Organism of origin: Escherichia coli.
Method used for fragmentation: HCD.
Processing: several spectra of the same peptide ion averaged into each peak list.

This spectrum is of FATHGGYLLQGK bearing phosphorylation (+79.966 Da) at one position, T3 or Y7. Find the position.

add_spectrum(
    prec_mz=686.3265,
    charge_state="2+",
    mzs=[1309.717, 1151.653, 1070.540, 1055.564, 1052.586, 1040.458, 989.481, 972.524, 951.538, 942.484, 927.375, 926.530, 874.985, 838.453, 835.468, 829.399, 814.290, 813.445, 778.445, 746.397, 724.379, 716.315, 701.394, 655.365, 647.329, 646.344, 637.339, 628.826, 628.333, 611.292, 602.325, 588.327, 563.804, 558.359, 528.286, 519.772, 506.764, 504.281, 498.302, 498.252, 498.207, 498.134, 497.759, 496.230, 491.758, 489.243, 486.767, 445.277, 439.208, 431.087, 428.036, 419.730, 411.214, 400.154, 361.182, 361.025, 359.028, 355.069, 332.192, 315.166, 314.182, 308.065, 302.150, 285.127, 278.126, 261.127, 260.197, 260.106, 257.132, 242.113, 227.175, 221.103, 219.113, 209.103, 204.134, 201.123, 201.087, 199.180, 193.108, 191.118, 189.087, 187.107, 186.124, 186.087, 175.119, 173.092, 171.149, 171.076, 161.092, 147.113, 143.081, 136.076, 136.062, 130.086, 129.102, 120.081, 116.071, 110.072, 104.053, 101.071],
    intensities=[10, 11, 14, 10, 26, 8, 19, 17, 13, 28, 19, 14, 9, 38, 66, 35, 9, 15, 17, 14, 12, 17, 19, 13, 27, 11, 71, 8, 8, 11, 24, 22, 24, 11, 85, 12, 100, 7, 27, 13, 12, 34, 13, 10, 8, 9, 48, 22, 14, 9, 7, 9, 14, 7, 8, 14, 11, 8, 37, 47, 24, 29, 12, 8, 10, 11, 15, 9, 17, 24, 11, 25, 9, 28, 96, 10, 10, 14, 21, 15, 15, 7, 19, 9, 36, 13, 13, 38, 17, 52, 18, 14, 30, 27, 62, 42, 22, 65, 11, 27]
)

The modification sits at T3, so the peptide is FAT[Phospho]HGGYLLQGK. Localization to T3 is in line with y9++ at 486.767, y8+ at 835.468 and y9+ at 972.524; localization to Y7 is not.

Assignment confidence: near certain
Identified fragments: 147.113 (y1+); 204.134 (y2+); 332.192 (y3+); 445.277 (y4+); 558.359 (y5+); 778.445 (y7+); 835.468 (y8+); 972.524 (y9+); 486.767 (y9++); 219.113 (b2+); 814.290 (b7+); 927.375 (b8+); 1040.458 (b9+); 129.102 (y1-H2O+); 130.086 (y1-NH3+); 186.124 (y2-H2O+); 187.107 (y2-NH3+); 314.182 (y3-H2O+); 315.166 (y3-NH3+); 1055.564 (y10-H3PO4+); 528.286 (y10-H3PO4++); 563.804 (y11-H3PO4++); 302.150 (b3-H3PO4+); 439.208 (b4-H3PO4+); 496.230 (b5-H3PO4+); 716.315 (b7-H3PO4+); 829.399 (b8-H3PO4+); 942.484 (b9-H3PO4+); 1070.540 (b10-H3PO4+); 191.118 (a2+); 637.339 (precursor-H3PO4++); 186.087 (QG internal); 199.180 (LL-CO internal); 227.175 (LL internal); 101.071 (Q immonium); 110.072 (H immonium); 120.081 (F immonium); 136.076 (Y immonium)